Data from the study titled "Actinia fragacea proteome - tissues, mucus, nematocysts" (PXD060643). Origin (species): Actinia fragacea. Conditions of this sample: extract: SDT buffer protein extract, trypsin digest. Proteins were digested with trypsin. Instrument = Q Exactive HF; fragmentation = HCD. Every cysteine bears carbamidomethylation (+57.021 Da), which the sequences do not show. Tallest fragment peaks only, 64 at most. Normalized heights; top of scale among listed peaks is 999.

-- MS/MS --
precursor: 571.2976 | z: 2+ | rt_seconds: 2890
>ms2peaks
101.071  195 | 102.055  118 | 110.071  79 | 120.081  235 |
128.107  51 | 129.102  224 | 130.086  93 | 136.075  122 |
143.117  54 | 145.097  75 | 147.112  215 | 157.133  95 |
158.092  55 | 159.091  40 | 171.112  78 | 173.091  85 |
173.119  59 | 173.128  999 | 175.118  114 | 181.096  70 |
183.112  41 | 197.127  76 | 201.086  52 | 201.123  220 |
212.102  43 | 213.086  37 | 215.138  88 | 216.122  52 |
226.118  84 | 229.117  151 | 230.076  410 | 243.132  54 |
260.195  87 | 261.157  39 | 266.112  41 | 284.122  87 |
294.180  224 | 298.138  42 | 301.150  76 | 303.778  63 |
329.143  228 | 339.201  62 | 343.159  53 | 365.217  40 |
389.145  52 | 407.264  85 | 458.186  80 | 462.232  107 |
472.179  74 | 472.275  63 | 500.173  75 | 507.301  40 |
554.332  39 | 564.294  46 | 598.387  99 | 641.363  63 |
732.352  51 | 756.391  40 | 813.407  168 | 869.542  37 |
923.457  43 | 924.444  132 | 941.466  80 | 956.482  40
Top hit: SIQGDSFIFK
Certainty: 0.99
Modified residues: none; Formula: C53H80N12O16; Theoretical neutral mass: 1140.5815 Da; Mass error: -0.8 ppm; Precursor neutral mass: 1140.581 Da; Cleavage: one end was not made by the enzyme; Order not shown by the fragments: S1-I2
Fragment ions:
101.071: Imm-Q
120.081: Imm-F
129.102: y1-H2O+
130.086: y1-NH3+
147.112: y1+
173.128: a2+
183.112: b2-H2O+
201.123: b2+
261.157: FI internal
294.180: y2+
407.264: y3+
462.232: y8-H2O++
554.332: y4+
641.363: y5+
756.391: y6+
813.407: y7+
923.457: y8-H2O+
924.444: y8-NH3+
941.466: y8+